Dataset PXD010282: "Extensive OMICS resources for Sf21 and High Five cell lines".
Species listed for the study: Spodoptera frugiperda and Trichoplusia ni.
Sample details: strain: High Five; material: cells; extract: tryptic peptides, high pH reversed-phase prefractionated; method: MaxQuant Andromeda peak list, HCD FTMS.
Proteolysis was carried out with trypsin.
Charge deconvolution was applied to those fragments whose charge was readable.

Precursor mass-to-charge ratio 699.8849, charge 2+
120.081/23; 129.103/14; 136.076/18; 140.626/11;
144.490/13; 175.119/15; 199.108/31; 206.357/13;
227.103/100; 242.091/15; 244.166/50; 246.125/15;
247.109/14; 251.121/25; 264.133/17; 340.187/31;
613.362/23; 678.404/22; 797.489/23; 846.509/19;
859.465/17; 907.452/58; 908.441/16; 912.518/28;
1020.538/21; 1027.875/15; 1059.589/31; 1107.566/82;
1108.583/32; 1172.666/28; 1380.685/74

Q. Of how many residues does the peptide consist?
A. The peptide has 13 residues.

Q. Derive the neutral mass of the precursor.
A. (m/z − 1.00728) × 2 = 1397.755 Da.

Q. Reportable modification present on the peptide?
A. None to report.

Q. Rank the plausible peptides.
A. PELFDALGIAQPK
Assignment confidence: 99%
Other possibilities: none found

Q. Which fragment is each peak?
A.
244.166 → y2
613.362 → y6
797.489 → y8
912.518 → y9
1059.589 → y10
1172.666 → y11
227.103 → b2
340.187 → b3
129.103 → y1-18
199.108 → a2
120.081 → imm(F)